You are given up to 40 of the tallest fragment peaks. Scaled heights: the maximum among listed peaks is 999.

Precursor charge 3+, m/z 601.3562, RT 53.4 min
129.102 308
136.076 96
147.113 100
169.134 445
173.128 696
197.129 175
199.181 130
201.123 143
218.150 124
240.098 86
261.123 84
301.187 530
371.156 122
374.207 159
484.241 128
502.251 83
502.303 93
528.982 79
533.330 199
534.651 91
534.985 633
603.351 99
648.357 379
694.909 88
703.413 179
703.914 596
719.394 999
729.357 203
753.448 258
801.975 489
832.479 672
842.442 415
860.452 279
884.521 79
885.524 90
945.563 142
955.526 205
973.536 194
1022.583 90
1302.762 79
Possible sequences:
1. SIPVGTILHNVELKPGK (prob. 90%)
Mods: none
Monoisotopic mass: 1801.0462 Da
Intensity explained: 25%
Bonds covered: 6 of 16
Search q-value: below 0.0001
Source protein: Large ribosomal subunit protein uL2 (rplB, A0AA86AND8)
Species: Sulfurospirillum multivorans
Precursor neutral mass: 1801.047 Da
Peak labels:
173.128 a2
301.187 y3
129.102 y1-H2O
753.448 y7-NH3
703.413 y13^2
201.123 b2
147.113 y1
502.303 y14^3
534.651 y15^3
884.521 y8

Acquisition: Species listed for the study: Sulfurospirillum multivorans and Sulfurospirillum cavolei NBRC 109482. Sample conditions: material: cells; extract: crude extract, short SDS gel cleanup. The protease used was trypsin. Spectra from Orbitrap Fusion, fragmentation method HCD.